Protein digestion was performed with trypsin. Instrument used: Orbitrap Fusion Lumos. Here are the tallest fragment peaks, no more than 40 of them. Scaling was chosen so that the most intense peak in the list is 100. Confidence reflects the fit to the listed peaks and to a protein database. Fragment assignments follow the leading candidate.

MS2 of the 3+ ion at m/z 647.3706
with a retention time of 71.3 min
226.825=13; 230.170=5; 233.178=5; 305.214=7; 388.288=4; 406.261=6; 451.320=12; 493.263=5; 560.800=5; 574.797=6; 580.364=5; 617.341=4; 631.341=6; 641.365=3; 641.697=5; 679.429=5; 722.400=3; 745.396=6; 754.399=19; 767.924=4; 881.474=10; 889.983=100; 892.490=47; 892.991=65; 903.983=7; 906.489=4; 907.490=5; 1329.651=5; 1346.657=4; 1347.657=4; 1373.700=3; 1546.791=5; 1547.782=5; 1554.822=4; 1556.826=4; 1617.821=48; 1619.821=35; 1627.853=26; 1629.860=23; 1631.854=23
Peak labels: nothing assigned
Interpretation: no reliable match
Precursor neutral mass: 1939.090 Da